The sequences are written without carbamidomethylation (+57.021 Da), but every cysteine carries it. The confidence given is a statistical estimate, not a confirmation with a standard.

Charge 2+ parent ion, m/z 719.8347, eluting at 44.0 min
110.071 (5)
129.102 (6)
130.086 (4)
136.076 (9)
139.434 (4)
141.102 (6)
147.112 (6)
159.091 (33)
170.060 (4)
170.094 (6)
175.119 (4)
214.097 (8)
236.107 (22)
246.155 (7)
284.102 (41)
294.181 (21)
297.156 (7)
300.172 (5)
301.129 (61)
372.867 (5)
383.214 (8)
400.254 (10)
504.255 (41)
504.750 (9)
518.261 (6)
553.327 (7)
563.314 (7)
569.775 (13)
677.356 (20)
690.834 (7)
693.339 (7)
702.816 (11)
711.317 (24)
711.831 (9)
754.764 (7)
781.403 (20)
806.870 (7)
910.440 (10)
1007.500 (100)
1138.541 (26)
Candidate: WNMPENNGLHAR
Match confidence: 99%
Modifications: none; Theoretical neutral mass: 1437.6572 Da; Share of listed intensity explained: 66%; Neutral mass: 1437.655 Da; Stretches of unproven order: W1-N2, G8-L9
Assignments:
ion	m/z
Imm-H	110.071
Imm-W	159.091
y1	175.119
y2	246.155
b2-NH3	284.102
b2	301.129
y3	383.214
y9^2	504.255
y5	553.327
y10^2	569.775
precursor-NH3^2	711.317
y7	781.403
y8	910.440
y9	1007.500
y10	1138.541

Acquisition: Source organism: Homo sapiens. The fragments were produced by HCD.